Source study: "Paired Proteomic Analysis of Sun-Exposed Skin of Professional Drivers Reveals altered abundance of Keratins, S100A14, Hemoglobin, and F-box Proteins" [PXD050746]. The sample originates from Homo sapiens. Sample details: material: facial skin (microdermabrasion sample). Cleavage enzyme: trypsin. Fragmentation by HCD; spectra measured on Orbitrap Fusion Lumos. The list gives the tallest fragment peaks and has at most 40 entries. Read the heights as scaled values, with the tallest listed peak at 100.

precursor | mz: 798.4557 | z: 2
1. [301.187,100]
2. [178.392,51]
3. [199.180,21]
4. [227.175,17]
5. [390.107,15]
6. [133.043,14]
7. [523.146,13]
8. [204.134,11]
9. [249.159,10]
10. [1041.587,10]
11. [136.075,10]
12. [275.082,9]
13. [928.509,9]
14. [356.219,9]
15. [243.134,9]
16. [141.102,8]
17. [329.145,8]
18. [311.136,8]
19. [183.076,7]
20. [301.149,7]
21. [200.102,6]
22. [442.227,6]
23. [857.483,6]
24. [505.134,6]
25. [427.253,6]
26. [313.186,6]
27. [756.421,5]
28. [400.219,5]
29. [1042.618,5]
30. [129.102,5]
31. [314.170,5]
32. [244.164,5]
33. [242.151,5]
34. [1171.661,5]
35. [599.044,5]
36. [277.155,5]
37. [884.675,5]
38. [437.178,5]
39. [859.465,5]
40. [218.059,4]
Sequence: LLEAQIATGGIIDPK(cam)
Confidence: weak
Alternatives: LLEAQIATGGIID(cam)PK - very weak
Neutral mass: 1594.897 Da
Assignments for the leading candidate: y2 (301.187), a2 (199.180), b2 (227.175), y1 (204.134), y10 (1041.587), y9 (928.509), b3 (356.219), internal LE (243.134), internal EAQ (329.145), internal EAQ-H2O (311.136), internal AQ (200.102), internal LEAQ (442.227), y8 (857.483), b4 (427.253), internal AQI (313.186), y7 (756.421), internal LEA (314.170), internal QI (242.151)